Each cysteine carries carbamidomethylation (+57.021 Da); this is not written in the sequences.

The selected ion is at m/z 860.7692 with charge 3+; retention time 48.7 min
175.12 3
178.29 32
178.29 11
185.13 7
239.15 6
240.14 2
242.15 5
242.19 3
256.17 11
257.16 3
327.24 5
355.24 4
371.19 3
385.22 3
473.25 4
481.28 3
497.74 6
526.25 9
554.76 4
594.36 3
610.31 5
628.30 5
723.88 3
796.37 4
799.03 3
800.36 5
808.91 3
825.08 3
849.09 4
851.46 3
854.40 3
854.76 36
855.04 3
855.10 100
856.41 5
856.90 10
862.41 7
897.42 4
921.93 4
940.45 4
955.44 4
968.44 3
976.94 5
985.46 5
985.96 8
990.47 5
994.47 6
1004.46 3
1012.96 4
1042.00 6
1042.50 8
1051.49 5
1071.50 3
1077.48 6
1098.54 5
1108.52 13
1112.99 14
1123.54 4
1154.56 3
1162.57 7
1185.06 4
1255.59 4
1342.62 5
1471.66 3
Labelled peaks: precursor-17^3+ = 855.10, precursor-18^3+ = 854.76, y(11) = 1108.52, y(16)^2+ = 856.90, y(10)^2+ = 526.25, y(19)^2+ isotope = 1042.50, y(18)^2+ isotope = 985.96, y(21)^2+ = 1162.57, y(9) = 994.47, y(9)^2+ = 497.74, y(19)^2+ = 1042.00, b(2)-18 = 239.15, y(12)^2+ = 628.30, y(20)^2+ = 1098.54, y(18)^2+ = 985.46, y(10) = 1051.49, internal-QL = 242.15, y(5) = 610.31, y(15)^2+ = 800.36, y(13) = 1342.62, y(18)-17^2+ = 976.94, y(7) = 796.37, internal-QLL = 355.24, y(12) = 1255.59, y(4) = 473.25, y(11)^2+ = 554.76, y(8) = 897.42, y(14) = 1471.66, y(1) = 175.12, b(7)-17 = 851.46, b(2) = 257.16, b(4)-17 = 481.28, internal-LQE = 371.19, b(5)-17 = 594.36, b(3) = 385.22, b(2)-17 = 240.14
Proposed peptide: QKQLLQELQESFGGPTGEHNSPR
Confidence: 99%
Mods: none
Elemental formula: C110H174N34O38
Calculated monoisotopic mass: 2579.2728 Da
Intensity explained: 65%
Bonds covered: 17 of 22
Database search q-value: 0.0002
Protein: Chaperone protein DnaJ (dnaJ, Q8XA65)
Organism: Escherichia coli

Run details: Material from Escherichia coli was analysed. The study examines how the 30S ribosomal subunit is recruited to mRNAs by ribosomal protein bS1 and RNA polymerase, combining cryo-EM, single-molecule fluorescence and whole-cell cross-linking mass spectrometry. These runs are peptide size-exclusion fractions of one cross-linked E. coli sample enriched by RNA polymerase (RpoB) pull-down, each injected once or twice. Recorded for this sample: fraction: peptide SEC fraction 8. The digestion used trypsin. Acquisition: HCD on Orbitrap Fusion Lumos.